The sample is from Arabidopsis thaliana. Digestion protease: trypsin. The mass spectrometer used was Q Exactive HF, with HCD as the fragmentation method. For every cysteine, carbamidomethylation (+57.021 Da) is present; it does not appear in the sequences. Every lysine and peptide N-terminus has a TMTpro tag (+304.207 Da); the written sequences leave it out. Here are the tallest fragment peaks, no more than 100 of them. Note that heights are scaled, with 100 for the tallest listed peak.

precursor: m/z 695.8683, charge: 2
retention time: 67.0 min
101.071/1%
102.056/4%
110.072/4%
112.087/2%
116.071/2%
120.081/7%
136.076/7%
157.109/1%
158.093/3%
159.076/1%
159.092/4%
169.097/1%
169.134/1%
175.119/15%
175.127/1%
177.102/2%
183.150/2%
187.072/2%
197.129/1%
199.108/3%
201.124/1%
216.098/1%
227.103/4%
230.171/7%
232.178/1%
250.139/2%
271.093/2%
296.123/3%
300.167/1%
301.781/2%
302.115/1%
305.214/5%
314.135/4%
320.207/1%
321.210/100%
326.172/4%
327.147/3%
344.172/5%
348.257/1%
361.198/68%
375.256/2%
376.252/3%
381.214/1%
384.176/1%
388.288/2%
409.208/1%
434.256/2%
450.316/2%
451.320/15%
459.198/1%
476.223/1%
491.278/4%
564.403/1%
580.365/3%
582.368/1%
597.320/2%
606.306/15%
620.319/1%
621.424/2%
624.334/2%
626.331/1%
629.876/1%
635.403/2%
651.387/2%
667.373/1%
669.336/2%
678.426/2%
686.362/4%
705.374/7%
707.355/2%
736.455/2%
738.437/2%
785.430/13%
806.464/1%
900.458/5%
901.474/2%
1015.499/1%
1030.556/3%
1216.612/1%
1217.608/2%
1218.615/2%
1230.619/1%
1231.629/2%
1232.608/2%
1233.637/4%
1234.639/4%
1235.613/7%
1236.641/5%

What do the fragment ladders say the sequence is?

A precursor at m/z 695.8683 with charge 2+ means a neutral mass of 1389.722 Da.

Reading from the C-terminal end, the y series starts at water plus a proton (19.018):
y1 175.119: +156.101 = R
y2 361.198: +186.079 = W
y3 476.223: +115.025 = D
y5 686.362: +210.139 = tentatively L/I + P, order unknown
y6 785.430: +99.068 = V
y7 900.458: +115.028 = D
Spacing between the final y ion and MH+: 490.27 = tentatively W, or A + D, or E + G, after taking off the terminal +304.21, order unknown

b fragments, read from the N-terminus, starting with one proton (1.007):
b1 376.252: +375.245 = A with the terminal +304.21
b2 491.278: +115.026 = D
b3 606.306: +115.028 = D
b4 705.374: +99.068 = V
b? 1216.612: +511.238 = an unassigned stretch
Going from the last b ion to the whole peptide (MH+ minus water): 156.11 = R

Combined: ADDV<210.139>DWR. These steps give only the mass of each gap.

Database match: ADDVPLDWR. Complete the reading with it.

210.139 = PL (calculated 210.137)
The peptide's calculated mass is 1389.721 Da.

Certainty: 0.99
Fragment assignments:
mz,ion
361.20,y2
175.12,y1
606.31,b3
785.43,y6
705.37,b4
305.21,intact tag
344.17,y2-NH3
900.46,y7
686.36,y5
326.17,int PLD
159.09,Imm-W
491.28,b2
376.25,b1
158.09,y1-NH3
669.34,y5-NH3
1218.62,b8 2nd isotope
1217.61,b8 isotope
112.09,Imm-R-NH3
1216.61,b8
348.26,a1
459.20,y3-NH3
157.11,y1-H2O
476.22,y3